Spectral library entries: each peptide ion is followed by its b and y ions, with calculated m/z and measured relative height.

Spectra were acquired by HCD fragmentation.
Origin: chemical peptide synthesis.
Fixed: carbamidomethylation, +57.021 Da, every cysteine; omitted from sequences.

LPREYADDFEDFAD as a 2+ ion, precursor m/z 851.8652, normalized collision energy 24
(134.045,2%) = y1
(205.082,16%) = y2
(352.150,11%) = y3
(367.245,2%) = b3
(467.177,4%) = y4
(480.725,4%) = b8^2
(496.288,2%) = b4
(554.259,5%) = b9^2
(596.220,3%) = y5
(618.780,9%) = b10^2
(659.351,5%) = b5
(676.294,100%) = b11^2
(730.388,7%) = b6
(743.288,2%) = y6
(749.828,31%) = b12^2
(785.346,23%) = b13^2
(795.323,4%) = y13^2
(845.415,8%) = b7
(858.315,1%) = y7
(960.442,13%) = b8
(1044.379,1%) = y9
(1107.510,10%) = b9
(1236.553,16%) = b10
(1351.580,35%) = b11
(1498.649,6%) = b12

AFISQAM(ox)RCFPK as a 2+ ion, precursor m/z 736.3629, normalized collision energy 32
(147.113,15%) = y1
(219.113,85%) = b2
(244.166,100%) = y2
(332.197,20%) = b3
(391.234,9%) = y3
(419.229,8%) = b4
(527.252,7%) = y8^2
(541.250,3%) = b9^2
(547.287,5%) = b5
(551.265,4%) = y4
(570.768,23%) = y9^2
(618.325,5%) = b6
(627.310,12%) = y10^2
(700.844,6%) = y11^2
(707.366,9%) = y5
(854.401,4%) = y6
(921.461,4%) = b8
(925.438,14%) = y7
(1053.497,12%) = y8
(1081.492,7%) = b9
(1140.529,33%) = y9
(1228.560,29%) = b10
(1253.613,7%) = y10

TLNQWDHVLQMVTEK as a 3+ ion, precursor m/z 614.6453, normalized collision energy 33
(147.113,49%) = y1
(215.139,63%) = b2
(276.155,21%) = y2
(329.182,8%) = b3
(377.203,47%) = y3
(448.206,4%) = b7^2
(476.271,19%) = y4
(542.795,16%) = y9^2
(600.308,15%) = y10^2
(607.312,22%) = y5
(693.348,22%) = y11^2
(735.371,17%) = y6
(757.377,10%) = y12^2
(814.398,100%) = y13^2
(848.455,41%) = y7
(870.941,6%) = y14^2
(947.523,18%) = y8
(1084.582,12%) = y9
(1199.609,12%) = y10
(1385.688,7%) = y11

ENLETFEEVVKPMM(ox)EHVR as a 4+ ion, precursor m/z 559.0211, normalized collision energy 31
(175.119,33%) = y1
(244.093,29%) = b2
(274.187,9%) = y2
(357.177,11%) = b3
(411.246,9%) = y3
(458.212,45%) = y7^2
(486.219,4%) = b4
(522.260,38%) = y8^2
(540.289,7%) = y4
(549.606,11%) = y13^3
(571.794,48%) = y9^2
(583.288,4%) = y14^3
(621.328,78%) = y10^2
(685.850,100%) = y11^2
(750.371,87%) = y12^2
(823.905,23%) = y13^2
(874.429,20%) = y14^2
(915.418,66%) = y7
(938.950,6%) = y15^2
(1043.512,8%) = y8
(1142.581,4%) = y9

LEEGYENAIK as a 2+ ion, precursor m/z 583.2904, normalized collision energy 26
(147.113,9%) = y1
(243.134,67%) = b2
(260.197,3%) = y2
(331.234,4%) = y3
(369.195,1%) = y6^2
(372.177,7%) = b3
(397.706,1%) = y7^2
(429.198,1%) = b4
(445.277,6%) = y4
(462.227,2%) = y8^2
(526.748,3%) = y9^2
(574.320,13%) = y5
(592.261,1%) = b5
(721.304,1%) = b6
(737.383,7%) = y6
(794.404,38%) = y7
(923.447,100%) = y8
(1019.468,1%) = b9
(1052.490,19%) = y9

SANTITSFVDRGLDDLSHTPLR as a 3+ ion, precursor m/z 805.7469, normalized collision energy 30
(159.076,7%) = b2
(175.119,5%) = y1
(273.119,6%) = b3
(312.185,2%) = y5^2
(355.701,1%) = y6^2
(374.167,19%) = b4
(385.256,4%) = y3
(412.243,2%) = y7^2
(469.756,3%) = y8^2
(486.303,4%) = y4
(487.251,2%) = b5
(588.299,2%) = b6
(623.362,4%) = y5
(690.373,9%) = y12^2
(710.394,4%) = y6
(739.368,2%) = b14^2
(747.887,4%) = y13^2
(797.421,7%) = y14^2
(823.478,7%) = y7
(870.955,10%) = y15^2
(914.471,25%) = y16^2
(938.505,7%) = y8
(964.995,100%) = y17^2
(1021.537,29%) = y18^2
(1072.061,21%) = y19^2
(1121.061,4%) = b21^2
(1129.082,9%) = y20^2

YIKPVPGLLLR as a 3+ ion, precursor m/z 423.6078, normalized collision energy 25
(175.119,8%) = y1
(201.147,4%) = y3^2
(251.655,1%) = b4^2
(257.689,3%) = y4^2
(277.155,9%) = b2
(288.203,21%) = y2
(301.189,2%) = b5^2
(334.726,100%) = y6^2
(349.715,2%) = b6^2
(378.226,3%) = b7^2
(384.261,1%) = y7^2
(401.287,46%) = y3
(405.250,3%) = b3
(432.787,2%) = y8^2
(434.768,2%) = b8^2
(491.310,1%) = b9^2
(496.834,25%) = y9^2
(502.302,6%) = b4
(514.371,19%) = y4
(553.376,2%) = y10^2
(571.393,74%) = y5
(601.371,27%) = b5
(668.445,44%) = y6
(755.445,14%) = b7
(767.514,1%) = y7
(864.567,8%) = y8
(868.529,4%) = b8
(981.613,1%) = b9

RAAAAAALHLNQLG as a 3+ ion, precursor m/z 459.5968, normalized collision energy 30
(189.123,14%) = y2
(221.132,2%) = b5^2
(292.169,3%) = b7^2
(370.220,14%) = b4
(417.241,68%) = b9^2
(441.257,28%) = b5
(473.783,38%) = b10^2
(512.294,18%) = b6
(530.804,100%) = b11^2
(583.331,9%) = b7
(594.833,95%) = b12^2
(696.415,30%) = b8
(833.474,6%) = b9

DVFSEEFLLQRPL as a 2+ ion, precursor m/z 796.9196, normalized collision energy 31
(132.102,1%) = y1
(215.103,68%) = b2
(229.155,75%) = y2
(362.171,33%) = b3
(385.256,72%) = y3
(449.203,12%) = b4
(513.314,72%) = y4
(578.246,5%) = b5
(626.398,100%) = y5
(707.288,19%) = b6
(739.482,60%) = y6
(854.357,12%) = b7
(886.551,62%) = y7
(967.441,6%) = b8
(1015.594,49%) = y8
(1080.525,2%) = b9
(1144.636,30%) = y9
(1231.668,50%) = y10
(1364.684,25%) = b11
(1378.737,18%) = y11

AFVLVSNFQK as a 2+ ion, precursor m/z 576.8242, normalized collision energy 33
(147.113,6%) = y1
(219.113,100%) = b2
(275.171,9%) = y2
(318.181,51%) = b3
(361.695,1%) = y6^2
(418.237,1%) = y7^2
(422.240,11%) = y3
(431.265,9%) = b4
(530.334,1%) = b5
(536.283,10%) = y4
(617.366,1%) = b6
(623.315,56%) = y5
(722.383,73%) = y6
(835.467,79%) = y7
(934.536,37%) = y8

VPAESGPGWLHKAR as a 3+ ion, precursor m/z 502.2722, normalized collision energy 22
(175.119,1%) = y1
(197.128,17%) = b2
(246.156,1%) = y2
(256.159,4%) = y4^2
(268.166,4%) = b3
(312.701,3%) = y5^2
(374.251,4%) = y3
(397.208,4%) = b4
(482.777,5%) = y8^2
(484.240,4%) = b5
(511.288,18%) = y9^2
(554.804,31%) = y10^2
(566.283,3%) = b11^2
(619.325,22%) = y11^2
(624.394,3%) = y5
(630.330,1%) = b12^2
(654.844,100%) = y12^2
(695.336,2%) = b8
(703.370,54%) = y13^2
(810.473,1%) = y6
(881.415,3%) = b9
(994.499,2%) = b10